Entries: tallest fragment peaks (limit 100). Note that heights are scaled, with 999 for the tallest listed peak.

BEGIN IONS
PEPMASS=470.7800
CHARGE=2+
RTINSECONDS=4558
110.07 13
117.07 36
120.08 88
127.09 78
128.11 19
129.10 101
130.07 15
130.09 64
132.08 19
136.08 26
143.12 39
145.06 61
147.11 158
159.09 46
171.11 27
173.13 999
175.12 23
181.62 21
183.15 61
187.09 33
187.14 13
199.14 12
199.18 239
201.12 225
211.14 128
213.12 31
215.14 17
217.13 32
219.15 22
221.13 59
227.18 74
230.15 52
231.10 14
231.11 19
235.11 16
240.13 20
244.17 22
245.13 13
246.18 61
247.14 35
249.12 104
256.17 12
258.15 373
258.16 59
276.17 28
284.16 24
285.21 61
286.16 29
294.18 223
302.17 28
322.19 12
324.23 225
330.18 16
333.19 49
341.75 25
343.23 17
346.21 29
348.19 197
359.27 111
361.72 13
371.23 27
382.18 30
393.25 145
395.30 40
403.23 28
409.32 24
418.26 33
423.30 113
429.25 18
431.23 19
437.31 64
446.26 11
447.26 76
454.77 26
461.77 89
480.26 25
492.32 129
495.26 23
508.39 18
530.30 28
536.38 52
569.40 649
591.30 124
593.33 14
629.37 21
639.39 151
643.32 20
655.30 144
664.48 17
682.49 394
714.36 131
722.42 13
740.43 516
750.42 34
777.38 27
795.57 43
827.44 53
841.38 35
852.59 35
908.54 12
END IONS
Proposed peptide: SLTFVVFK
Estimated confidence: 0.99
PTMs: none
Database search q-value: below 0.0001
Protein match: Carnitine O-palmitoyltransferase 1, liver isoform (Cpt1a, A0A8C2QKQ4)
Position in protein: 456-463
Precursor neutral mass: 939.545 Da
Stretches of unproven order: S1-L2
Interpreted peaks: 120.08 imm. F, 129.10 y1-H2O, 130.09 y1-NH3, 147.11 y1, 173.13 a2, 201.12 b2, 276.17 y2-H2O, 284.16 b3-H2O, 294.18 y2, 302.17 b3, 346.21 internal FVV, 361.72 y6-H2O++, 393.25 y3, 418.26 y7-H2O++, 431.23 b4-H2O, 447.26 internal TFVV, 461.77 p-H2O++, 492.32 y4, 530.30 b5-H2O, 629.37 b6-H2O, 639.39 y5, 722.42 y6-H2O, 740.43 y6
Probable co-eluting peptide: LSFFGLEK (2+, m/z 470.76): 348.19 b3, 446.26 y4, 495.26 b4, 593.33 y5, 827.44 y7

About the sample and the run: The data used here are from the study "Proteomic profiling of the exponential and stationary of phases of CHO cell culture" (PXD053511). The sample derives from Cricetulus griseus. Recorded for this sample: strain: CHO-K1GS (non-antibody producing); material: cell pellet; medium: CD FortiCHO with 4 mM L-glutamine; treatment: cycloheximide before harvest; dose: 100 µg/ml for 5 min; time: 96 h (exponential phase). Proteolytic enzyme: trypsin. Data were collected with HCD fragmentation on Orbitrap Eclipse.